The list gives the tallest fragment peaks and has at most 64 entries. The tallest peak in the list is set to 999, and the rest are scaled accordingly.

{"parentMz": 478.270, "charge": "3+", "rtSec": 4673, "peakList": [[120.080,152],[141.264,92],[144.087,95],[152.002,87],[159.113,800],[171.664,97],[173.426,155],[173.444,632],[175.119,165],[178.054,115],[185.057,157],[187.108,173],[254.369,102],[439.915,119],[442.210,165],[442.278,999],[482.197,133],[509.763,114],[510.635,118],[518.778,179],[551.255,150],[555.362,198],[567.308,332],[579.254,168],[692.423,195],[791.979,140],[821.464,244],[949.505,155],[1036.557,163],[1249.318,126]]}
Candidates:
  SVIPSQEHIPGIR, confident
Mods: none
Chemical formula: C63H105N19O19
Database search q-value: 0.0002
Organism: Mus musculus
Measured neutral mass: 1431.788 Da
Ions assigned:
175.119,y1
442.278,y4
555.362,y5
692.423,y6
821.464,y7
1036.557,y9
518.778,y9^2
567.308,y10^2
187.108,b2
159.113,a2
482.197,SQEH internal
579.254,PSQEH internal

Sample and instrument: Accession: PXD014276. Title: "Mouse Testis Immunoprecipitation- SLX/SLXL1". Taxon: Mus musculus. Testis lysate IP with SLX/SLXL1 antibody on protein A Dynabeads, on-bead trypsin digestion, C18 desalting, nano LC (C18 50 cm, 180 min gradient), Orbitrap Fusion, data-dependent CID. Sample details: material: testis lysate; treatment: SLX/SLXL1 antibody immunoprecipitation. Protein digestion was performed with trypsin. Spectra were acquired by HCD fragmentation.